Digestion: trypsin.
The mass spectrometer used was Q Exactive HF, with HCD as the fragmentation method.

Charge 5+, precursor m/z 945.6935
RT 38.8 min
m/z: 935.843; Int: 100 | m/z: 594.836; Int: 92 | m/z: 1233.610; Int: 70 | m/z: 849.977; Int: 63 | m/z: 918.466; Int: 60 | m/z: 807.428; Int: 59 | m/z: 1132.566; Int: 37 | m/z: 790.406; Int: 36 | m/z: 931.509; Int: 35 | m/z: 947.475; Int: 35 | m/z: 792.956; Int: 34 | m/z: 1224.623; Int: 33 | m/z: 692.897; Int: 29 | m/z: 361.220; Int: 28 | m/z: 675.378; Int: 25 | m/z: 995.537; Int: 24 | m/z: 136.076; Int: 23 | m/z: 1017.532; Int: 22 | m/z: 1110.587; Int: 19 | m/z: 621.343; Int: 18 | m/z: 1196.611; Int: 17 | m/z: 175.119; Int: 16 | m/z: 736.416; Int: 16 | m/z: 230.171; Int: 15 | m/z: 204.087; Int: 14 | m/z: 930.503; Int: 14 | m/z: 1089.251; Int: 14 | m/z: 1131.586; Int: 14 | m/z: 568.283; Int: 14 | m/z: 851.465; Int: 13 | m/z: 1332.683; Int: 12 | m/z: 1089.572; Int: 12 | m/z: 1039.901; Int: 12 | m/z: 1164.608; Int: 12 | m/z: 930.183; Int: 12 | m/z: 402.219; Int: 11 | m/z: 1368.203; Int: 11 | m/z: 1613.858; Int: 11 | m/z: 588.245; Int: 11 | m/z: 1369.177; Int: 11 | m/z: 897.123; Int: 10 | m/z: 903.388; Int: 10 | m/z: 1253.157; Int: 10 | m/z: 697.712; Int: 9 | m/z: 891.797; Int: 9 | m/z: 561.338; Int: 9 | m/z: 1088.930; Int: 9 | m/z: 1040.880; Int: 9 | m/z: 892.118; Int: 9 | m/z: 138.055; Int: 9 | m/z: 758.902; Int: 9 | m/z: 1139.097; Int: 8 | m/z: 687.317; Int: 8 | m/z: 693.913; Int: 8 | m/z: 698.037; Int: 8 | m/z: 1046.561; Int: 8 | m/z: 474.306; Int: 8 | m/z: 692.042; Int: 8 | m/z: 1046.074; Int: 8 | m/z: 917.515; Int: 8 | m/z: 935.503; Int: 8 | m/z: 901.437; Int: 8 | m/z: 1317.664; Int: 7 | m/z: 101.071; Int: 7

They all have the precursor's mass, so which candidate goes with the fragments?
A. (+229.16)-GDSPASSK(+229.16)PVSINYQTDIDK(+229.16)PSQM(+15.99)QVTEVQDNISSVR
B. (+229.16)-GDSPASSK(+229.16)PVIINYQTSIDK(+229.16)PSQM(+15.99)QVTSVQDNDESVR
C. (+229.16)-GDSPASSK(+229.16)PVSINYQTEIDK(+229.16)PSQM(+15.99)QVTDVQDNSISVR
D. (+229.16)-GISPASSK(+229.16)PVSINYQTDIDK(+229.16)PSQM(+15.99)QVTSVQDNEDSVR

Best fit: C
In terms of matched b and y ions, the counts are 18 for A, 5 for B, 31 for C and 3 for D.

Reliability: 99%
Interpreted peaks:
| m/z | ion |
|---|---|
| 101.07 | Imm-Q |
| 136.08 | Imm-Y |
| 175.12 | y(1)+ |
| 230.17 | whole tag |
| 361.22 | y(3)+ |
| 402.22 | b(2)+ |
| 474.31 | y(4)+ |
| 561.34 | y(5)+ |
| 568.28 | b(4)-H2O+ |
| 588.25 | int(PSQM(+15.99)Q) |
| 594.84 | b(8)++ |
| 675.38 | y(6)+ |
| 687.32 | int(PSQM(+15.99)QV) |
| 692.90 | b(10)++ |
| 736.42 | b(11)++ |
| 790.41 | y(7)+ |
| 792.96 | b(12)++ |
| 849.98 | b(13)++ |
| 901.44 | y(8)-NH3+ |
| 918.47 | y(8)+ |
| 931.51 | b(14)++ |
| 935.84 | b(20)+++ |
| 995.54 | b(15)++ |
| 1017.53 | y(9)+ |
| 1039.90 | b(23)+++ |
| 1046.07 | b(16)++ |
| 1110.59 | b(17)++ |
| 1131.59 | b(25)+++ |
| 1132.57 | y(10)+ |
| 1139.10 | y(18)++ |
| 1164.61 | b(26)+++ |
| 1196.61 | y(19)++ |
| 1224.62 | b(19)++ |
| 1233.61 | y(11)+ |
| 1253.16 | y(20)++ |
| 1317.66 | y(21)++ |
| 1332.68 | y(12)+ |
| 1368.20 | y(22)++ |